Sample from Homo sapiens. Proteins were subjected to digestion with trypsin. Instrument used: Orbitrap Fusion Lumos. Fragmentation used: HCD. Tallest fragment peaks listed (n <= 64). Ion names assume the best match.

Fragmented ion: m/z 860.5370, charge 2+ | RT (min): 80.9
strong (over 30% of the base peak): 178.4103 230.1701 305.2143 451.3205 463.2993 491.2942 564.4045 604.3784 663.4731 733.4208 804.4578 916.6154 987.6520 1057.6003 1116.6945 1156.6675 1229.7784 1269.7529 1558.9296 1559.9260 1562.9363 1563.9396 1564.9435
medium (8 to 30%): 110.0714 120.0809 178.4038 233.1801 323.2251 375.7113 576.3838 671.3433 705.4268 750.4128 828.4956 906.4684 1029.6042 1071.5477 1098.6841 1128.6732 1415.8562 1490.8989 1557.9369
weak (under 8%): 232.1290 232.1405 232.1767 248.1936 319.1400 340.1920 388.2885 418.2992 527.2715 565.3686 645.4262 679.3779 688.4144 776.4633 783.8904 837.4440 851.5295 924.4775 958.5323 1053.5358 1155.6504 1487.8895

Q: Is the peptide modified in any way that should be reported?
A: Yes, namely a TMTpro tag on the N-terminus and a TMTpro tag on K10.

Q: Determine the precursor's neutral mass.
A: The neutral mass is 1719.059 Da, from (m/z − 1.00728) × 2.

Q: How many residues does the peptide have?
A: Residue count: 10.

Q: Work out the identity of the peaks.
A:
  451.32 y1 +K[TMTpro]
  564.40 y2 +L
  663.47 y3 +V
  916.62 y6 +GPV
  987.65 y7 +A
  1116.69 y8 +E
  1229.78 y9 +I
  491.29 b1 +[TMTpro]-W
  604.38 b2 +I
  733.42 b3 +E
  804.46 b4 +A
  958.53 b6 +GP
  1057.60 b7 +V
  1156.67 b8 +V
  1269.75 b9 +L
  1098.68 y8-H2O
  463.30 a1
  576.38 a2
  705.43 a3
  776.46 a4
  1029.60 a7
  1128.67 a8
  851.53 prec-H2O^2+
  305.21 cleaved tag

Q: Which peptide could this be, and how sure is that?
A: [TMTpro]-WIEAGPVVLK[TMTpro]
Probability: 98%
Close rivals: none found

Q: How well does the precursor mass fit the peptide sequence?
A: Error +0.8 ppm vs. calculated m/z 860.5363.

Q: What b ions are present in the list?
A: b1, b2, b3, b4, b6, b7, b8 and b9.